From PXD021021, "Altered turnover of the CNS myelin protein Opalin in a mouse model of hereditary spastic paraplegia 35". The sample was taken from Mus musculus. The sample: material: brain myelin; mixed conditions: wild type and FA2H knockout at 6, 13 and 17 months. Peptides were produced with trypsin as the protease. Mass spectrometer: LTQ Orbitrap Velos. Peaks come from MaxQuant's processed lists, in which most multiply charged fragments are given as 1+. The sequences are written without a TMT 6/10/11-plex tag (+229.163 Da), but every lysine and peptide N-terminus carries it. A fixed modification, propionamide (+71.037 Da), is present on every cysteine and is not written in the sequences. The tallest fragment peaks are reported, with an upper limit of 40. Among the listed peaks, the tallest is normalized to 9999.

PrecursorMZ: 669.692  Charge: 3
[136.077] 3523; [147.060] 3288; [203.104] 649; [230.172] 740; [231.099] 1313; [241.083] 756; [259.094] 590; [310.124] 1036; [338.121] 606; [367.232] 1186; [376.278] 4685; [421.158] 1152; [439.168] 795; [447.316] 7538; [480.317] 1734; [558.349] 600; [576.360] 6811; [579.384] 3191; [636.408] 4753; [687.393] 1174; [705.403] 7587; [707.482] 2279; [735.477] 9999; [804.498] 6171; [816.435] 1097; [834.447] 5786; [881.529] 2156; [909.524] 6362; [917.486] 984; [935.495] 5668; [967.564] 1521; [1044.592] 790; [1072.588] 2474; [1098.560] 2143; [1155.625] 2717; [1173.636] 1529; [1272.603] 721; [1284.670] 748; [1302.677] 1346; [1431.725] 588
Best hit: HLVGVCYTEEEAK - 0.99
Modifications: only the fixed ones; Monoisotopic mass: 2006.0549 Da; Bond coverage: 12 of 12; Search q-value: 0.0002
Marked peaks:
| m/z | ion |
|---|---|
| 136.077 | Imm-Y |
| 203.104 | int(TE-CO) |
| 230.172 | tag ion |
| 231.099 | int(TE) |
| 241.083 | int(EE-H2O) |
| 259.094 | int(EE) |
| 310.124 | int(CY-CO) |
| 338.121 | int(CY) |
| 367.232 | b1 |
| 376.278 | y1 |
| 421.158 | int(CYT-H2O) |
| 439.168 | int(CYT) |
| 447.316 | y2 |
| 480.317 | b2 |
| 558.349 | y3-H2O |
| 576.360 | y3 |
| 579.384 | b3 |
| 636.408 | b4 |
| 687.393 | y4-H2O |
| 705.403 | y4 |
| 707.482 | a5 |
| 735.477 | b5 |
| 816.435 | y5-H2O |
| 834.447 | y5 |
| 881.529 | a6 |
| 909.524 | b6 |
| 917.486 | y6-H2O |
| 935.495 | y6 |
| 1044.592 | a7 |
| 1072.588 | b7 |
| 1098.560 | y7 |
| 1155.625 | b8-H2O |
| 1173.636 | b8 |
| 1272.603 | y8 |
| 1284.670 | b9-H2O |
| 1302.677 | b9 |
| 1431.725 | b10 |